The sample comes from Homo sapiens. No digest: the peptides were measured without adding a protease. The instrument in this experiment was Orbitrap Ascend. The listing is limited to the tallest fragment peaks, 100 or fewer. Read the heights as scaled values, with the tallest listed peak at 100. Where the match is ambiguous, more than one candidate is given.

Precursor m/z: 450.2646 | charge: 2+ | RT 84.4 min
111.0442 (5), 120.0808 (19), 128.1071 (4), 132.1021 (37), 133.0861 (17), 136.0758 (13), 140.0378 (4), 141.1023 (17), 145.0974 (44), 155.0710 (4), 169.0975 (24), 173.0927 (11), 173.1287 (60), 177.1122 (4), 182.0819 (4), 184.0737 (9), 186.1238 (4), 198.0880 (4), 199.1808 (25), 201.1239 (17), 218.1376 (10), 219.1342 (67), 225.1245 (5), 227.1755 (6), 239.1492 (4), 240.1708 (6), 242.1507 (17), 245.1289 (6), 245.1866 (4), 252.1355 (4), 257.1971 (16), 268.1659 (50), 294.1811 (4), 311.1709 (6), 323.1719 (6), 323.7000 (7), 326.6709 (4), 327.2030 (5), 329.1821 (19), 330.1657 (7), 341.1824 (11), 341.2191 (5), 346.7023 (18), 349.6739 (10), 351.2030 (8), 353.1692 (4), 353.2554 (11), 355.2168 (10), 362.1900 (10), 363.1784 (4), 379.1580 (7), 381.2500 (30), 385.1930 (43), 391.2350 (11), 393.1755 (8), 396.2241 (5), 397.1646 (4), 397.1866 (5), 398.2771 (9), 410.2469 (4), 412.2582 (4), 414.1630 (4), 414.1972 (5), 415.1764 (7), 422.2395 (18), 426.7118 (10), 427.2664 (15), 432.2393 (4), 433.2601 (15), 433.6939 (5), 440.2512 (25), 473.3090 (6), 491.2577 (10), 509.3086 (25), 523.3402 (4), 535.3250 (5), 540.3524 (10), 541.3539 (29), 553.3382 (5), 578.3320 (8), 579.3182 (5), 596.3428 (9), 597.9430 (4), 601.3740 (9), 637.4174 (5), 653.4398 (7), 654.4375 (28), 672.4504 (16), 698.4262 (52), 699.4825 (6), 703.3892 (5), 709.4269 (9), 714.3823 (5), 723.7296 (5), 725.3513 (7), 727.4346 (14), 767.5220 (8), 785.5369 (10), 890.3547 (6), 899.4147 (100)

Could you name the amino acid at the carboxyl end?
Leucine or isoleucine, written L/I.

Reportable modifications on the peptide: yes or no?
No reportable modification.

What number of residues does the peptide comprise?
It contains 9 residues.

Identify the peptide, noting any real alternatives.
TAPAVLQSL - almost certain, 99%

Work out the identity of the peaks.
132.1021 [y1] | 145.0974 [a2] | 173.0927 [b2] | 201.1239 [y2-H2O] | 219.1342 [y2] | 242.1507 [a3] | 252.1355 [b3-H2O] | 268.1659 [internal PAV] | 323.1719 [b4-H2O] | 329.1821 [y3-H2O] | 330.1657 [y3-NH3] | 341.1824 [b4] | 341.2191 [internal VLQ] | 381.2500 [internal PAVL] | 412.2582 [a5] | 422.2395 [b5-H2O] | 440.2512 [b5] | 509.3086 [internal PAVLQ] | 535.3250 [b6-H2O] | 553.3382 [b6] | 596.3428 [internal PAVLQS] | 709.4269 [y7-H2O] | 727.4346 [y7]

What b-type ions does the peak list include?
b2, b4, b5 and b6.

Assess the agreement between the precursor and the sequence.
We calculate m/z 450.2635, so the error is +2.5 ppm.